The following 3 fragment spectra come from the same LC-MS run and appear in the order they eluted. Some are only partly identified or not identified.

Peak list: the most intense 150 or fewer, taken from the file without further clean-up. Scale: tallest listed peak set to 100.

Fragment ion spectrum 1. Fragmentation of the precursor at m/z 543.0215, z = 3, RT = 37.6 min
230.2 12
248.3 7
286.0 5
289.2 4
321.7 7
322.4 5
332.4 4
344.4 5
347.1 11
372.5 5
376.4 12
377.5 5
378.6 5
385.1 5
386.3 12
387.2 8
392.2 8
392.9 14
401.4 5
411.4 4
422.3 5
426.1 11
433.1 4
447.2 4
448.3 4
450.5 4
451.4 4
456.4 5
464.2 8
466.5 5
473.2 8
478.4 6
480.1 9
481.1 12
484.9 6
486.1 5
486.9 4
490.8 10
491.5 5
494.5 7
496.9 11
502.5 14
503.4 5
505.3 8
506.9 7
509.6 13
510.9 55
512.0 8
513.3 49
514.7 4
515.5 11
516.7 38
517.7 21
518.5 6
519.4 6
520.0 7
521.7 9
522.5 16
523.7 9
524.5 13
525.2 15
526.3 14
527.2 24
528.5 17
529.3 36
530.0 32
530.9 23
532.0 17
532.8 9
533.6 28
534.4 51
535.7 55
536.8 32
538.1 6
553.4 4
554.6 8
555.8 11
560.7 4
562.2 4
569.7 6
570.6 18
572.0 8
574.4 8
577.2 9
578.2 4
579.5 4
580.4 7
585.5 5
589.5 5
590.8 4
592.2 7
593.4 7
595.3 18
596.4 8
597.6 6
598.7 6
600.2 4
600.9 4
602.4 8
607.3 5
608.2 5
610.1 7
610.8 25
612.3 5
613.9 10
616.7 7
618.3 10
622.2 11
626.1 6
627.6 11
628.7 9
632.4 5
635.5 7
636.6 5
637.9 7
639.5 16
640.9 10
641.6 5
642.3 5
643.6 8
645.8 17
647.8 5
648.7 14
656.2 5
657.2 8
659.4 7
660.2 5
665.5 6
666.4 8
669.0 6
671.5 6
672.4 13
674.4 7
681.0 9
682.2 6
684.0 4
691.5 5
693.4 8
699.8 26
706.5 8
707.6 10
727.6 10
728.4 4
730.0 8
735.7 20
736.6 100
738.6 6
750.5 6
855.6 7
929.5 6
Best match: not identified
Observed mass: 1626.043 Da

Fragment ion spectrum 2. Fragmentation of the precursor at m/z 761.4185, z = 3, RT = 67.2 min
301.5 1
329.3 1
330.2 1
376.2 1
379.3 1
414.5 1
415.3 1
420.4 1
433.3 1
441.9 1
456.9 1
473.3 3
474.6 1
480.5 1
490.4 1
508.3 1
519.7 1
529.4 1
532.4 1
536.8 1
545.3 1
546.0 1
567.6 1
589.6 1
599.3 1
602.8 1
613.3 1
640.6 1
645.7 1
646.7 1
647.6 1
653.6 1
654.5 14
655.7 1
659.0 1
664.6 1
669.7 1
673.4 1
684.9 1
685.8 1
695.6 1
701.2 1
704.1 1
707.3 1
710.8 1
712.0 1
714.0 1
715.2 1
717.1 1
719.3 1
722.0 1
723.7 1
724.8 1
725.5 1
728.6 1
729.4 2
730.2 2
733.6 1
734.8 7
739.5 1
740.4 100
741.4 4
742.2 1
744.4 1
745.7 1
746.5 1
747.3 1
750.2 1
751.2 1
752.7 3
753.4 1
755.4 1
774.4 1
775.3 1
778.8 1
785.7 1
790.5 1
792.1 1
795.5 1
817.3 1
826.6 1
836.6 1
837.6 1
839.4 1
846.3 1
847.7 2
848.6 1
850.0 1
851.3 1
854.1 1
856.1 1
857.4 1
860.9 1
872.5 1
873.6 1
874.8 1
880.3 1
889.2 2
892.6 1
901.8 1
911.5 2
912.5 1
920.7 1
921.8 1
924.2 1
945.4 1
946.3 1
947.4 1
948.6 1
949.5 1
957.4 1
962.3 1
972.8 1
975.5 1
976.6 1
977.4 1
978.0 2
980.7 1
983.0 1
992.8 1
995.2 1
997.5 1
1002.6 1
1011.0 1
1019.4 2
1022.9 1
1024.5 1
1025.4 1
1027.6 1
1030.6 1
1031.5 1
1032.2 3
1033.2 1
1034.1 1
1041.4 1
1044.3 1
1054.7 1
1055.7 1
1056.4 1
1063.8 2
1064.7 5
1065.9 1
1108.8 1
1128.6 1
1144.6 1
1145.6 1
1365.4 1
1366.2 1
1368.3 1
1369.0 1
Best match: not identified
Observed mass: 2281.234 Da

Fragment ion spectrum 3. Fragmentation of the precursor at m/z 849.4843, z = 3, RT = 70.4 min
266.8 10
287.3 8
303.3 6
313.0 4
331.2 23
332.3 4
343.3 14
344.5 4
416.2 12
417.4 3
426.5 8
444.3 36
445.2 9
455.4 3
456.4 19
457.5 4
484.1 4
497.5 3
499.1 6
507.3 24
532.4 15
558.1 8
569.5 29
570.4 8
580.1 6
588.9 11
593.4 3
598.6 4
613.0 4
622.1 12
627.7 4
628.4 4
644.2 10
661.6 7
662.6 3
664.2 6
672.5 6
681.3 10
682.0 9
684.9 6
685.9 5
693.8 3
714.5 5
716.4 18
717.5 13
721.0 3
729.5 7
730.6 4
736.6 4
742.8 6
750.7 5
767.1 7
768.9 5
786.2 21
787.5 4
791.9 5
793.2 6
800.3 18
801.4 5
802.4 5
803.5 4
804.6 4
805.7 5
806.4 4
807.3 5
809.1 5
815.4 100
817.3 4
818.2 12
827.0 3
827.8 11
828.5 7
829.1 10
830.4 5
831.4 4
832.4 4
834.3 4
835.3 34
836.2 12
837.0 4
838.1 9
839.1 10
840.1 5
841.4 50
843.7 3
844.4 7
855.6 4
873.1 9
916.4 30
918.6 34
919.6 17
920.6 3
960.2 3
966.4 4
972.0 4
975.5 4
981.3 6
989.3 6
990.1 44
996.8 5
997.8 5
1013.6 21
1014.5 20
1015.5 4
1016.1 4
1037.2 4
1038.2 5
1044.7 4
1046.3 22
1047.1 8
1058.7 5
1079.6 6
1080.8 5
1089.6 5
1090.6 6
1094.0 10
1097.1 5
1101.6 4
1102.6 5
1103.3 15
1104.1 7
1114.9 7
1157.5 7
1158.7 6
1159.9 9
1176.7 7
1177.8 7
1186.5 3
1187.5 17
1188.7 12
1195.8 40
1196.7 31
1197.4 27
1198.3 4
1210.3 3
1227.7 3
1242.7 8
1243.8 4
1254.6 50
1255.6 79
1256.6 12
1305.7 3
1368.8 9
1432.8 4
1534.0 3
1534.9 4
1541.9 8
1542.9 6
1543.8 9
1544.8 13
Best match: unknown
Observed mass: 2545.431 Da

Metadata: The sample was prepared from Homo sapiens. Sample conditions: material: decellularised tumour scaffold; clinical group: myxoid liposarcoma. Digestion of the proteins employed trypsin. Precursors were fragmented using CID; instrument: Orbitrap Fusion. Fragments were measured at unit resolution, so match them within 0.5 m/z.